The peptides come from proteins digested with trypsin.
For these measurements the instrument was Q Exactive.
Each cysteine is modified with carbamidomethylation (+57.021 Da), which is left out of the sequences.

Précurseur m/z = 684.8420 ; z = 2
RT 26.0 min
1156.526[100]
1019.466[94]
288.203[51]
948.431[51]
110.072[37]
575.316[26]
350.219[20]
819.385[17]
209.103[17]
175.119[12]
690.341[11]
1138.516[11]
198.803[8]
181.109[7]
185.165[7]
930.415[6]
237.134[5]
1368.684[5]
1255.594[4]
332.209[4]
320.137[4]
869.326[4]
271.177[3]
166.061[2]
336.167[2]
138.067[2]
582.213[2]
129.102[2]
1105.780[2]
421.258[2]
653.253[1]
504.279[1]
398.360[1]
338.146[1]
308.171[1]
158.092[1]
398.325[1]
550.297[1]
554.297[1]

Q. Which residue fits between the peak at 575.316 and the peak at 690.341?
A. Gap 115.025: aspartate (D), residue mass 115.027.

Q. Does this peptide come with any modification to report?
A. No, none.

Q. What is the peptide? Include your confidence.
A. IVHAEEDASEIR
ID confidence: 99%
Not ruled out: none

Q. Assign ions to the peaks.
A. 110.072 is immonium H; 158.092 is y1-17; 175.119 is y1; 181.109 is internal-HA-28; 185.165 is a2; 209.103 is internal-HA; 237.134 is internal-VH; 271.177 is y2-17; 288.203 is y2; 308.171 is internal-VHA; 320.137 is internal-HAE-18; 332.209 is b3-18; 338.146 is internal-HAE; 350.219 is b3; 421.258 is b4; 504.279 is y4; 550.297 is b5; 575.316 is y5; 690.341 is y6; 819.385 is y7; 930.415 is y8-18; 948.431 is y8; 1019.466 is y9; 1138.516 is y10-18; 1156.526 is y10; 1255.594 is y11; 1368.684 is parent

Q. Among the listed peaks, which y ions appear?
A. y1, y2, y4, y5, y6, y7, y8, y9, y10 and y11.

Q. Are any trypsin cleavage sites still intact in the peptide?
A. Missed cleavages: none.